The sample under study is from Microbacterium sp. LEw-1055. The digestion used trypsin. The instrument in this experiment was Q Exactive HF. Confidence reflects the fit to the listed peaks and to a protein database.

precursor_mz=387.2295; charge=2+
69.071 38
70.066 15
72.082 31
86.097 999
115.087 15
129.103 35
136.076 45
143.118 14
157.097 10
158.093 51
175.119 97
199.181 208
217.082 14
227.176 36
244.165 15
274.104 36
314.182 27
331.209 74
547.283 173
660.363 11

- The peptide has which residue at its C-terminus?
  The residue is arginine (R).

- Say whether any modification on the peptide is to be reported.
  Nope.

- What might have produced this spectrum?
  ILSEGVR, very strong, 99%

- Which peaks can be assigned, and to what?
  175.119 y1
331.209 y3
547.283 y5
660.363 y6
227.176 b2
158.093 y1-17
314.182 y3-17
199.181 a2
129.103 int GV-28
157.097 int GV
217.082 int SE
274.104 int SEG
72.082 imm. V
86.097 imm. L/I

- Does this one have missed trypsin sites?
  The peptide contains none.

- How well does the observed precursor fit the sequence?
  From the calculated m/z, 387.2294, an error of +0.2 ppm follows.

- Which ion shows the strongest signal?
  The ion at m/z 86.097 is imm. L/I, corresponding to the immonium ion of leucine or isoleucine.